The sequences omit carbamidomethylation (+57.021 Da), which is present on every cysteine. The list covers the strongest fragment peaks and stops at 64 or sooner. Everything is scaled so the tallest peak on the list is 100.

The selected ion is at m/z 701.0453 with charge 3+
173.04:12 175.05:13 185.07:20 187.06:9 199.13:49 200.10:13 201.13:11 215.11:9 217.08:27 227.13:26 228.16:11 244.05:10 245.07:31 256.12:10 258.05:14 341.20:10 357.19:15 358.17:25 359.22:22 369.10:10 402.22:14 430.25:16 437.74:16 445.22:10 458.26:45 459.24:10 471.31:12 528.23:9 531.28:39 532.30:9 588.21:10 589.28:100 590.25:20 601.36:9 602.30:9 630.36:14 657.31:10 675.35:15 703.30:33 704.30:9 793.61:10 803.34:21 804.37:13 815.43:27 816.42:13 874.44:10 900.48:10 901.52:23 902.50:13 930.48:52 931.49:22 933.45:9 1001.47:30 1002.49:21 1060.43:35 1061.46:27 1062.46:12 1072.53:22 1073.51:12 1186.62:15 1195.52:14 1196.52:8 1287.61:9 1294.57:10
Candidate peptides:
#1 ILPFLSTEQAADILMTTAR(+10)	99%
Formula: C87[13C]6H155N19[15N]4O29S
Calculated mass: 2100.1164 Da
Precursor error: -1.1 ppm
Explained intensity: 45%
Bond coverage: 12 of 18
Source protein: Protein PAT1 homolog 1 (PATL1, Q86TB9)
Taxon: Homo sapiens
Precursor neutral mass: 2100.114 Da
Labelled peaks: 589.28 (y5+), 930.48 (y8+), 199.13 (a2+), 458.26 (y4+), 1001.47 (y9+), 815.43 (y7+), 227.13 (b2+), 901.52 (b8+), 1072.53 (y10+), 931.49 (y8+ iso1), 1002.49 (y9+ iso1), 185.07 (y1+), 590.25 (y5+ iso1), 357.19 (y3+), 816.42 (y7+ iso1), 902.50 (b8+ iso1), 471.31 (b4+), 1073.51 (y10+ iso1), 256.12 (y2+), 459.24 (y4+ iso1)

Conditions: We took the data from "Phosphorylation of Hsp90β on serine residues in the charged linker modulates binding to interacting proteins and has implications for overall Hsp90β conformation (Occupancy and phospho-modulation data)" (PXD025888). The origin of the sample is Homo sapiens. Instrument: Orbitrap Fusion. Expect fragment mass errors of up to 0.5 m/z.